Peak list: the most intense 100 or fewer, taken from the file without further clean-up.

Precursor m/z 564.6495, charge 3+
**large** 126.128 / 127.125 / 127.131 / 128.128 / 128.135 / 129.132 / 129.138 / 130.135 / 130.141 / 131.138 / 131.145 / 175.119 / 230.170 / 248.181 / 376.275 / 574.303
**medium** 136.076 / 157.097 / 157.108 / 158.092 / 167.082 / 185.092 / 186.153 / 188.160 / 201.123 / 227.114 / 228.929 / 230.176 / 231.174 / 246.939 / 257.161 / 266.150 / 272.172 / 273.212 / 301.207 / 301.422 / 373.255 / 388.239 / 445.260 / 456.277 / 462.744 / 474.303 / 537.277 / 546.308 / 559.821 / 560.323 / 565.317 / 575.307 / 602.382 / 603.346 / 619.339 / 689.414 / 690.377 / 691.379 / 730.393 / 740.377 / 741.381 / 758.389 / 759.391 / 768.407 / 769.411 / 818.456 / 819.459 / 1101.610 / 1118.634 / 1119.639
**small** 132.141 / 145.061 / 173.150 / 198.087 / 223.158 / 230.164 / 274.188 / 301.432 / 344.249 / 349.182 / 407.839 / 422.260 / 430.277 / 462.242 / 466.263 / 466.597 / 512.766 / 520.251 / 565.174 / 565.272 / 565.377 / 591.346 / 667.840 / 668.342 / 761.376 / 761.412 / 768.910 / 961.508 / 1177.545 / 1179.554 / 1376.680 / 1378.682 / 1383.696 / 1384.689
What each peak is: 230.170 (cleaved tag), 128.128 (reporter), 126.128 (reporter), 128.135 (reporter), 129.132 (reporter), 129.138 (reporter), 127.131 (reporter), 131.138 (reporter), 130.135 (reporter), 127.125 (reporter), 131.145 (reporter), 130.141 (reporter), 574.303 (b4), 376.275 (y1), 575.307 (b4 M+1), 758.389 (b6), 445.260 (b3), 546.308 (a4), 689.414 (y4-NH3), 759.391 (b6 M+1), 273.212 (a1), 231.174 (cleaved tag M+1), 301.207 (b1), 740.377 (b6-H2O), 388.239 (b2), 559.821 (y8 2+), 818.456 (y5-NH3), 1101.610 (y8-NH3), 741.381 (b6-H2O M+1), 1118.634 (y8), 602.382 (y3-NH3), 819.459 (y5-NH3 M+1), 730.393 (a6), 132.141 (reporter M+1)
Proposed sequence: (+229.16)-ASGEPSVESSRK(+229.16) - 99%
Theoretical neutral mass: 1690.9256 Da | Precursor mass error: +0.7 ppm | Cleavages seen: 6 of 11 | Protein: Dihydropyrimidinase-related protein 2 (Dpysl2, A0AAQ4VMY7) | Residues: 85-96 | Neutral mass: 1690.927 Da | Order not fixed by the main ion series: P5-S6, V7-R11

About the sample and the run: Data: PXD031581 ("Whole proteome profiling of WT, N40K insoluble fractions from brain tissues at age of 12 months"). Sample origin: Mus musculus. Experimental condition: run type: fraction series; material: hippocampus; time: 12 months of age; extract: RIPA-insoluble fraction (8 M urea, 2% SDS); tmt mix: wild type and N40K transgenic; fraction: 30. The protein sample was treated with trypsin for digestion. Peptides were fragmented with HCD and the spectra were recorded on Q Exactive HF.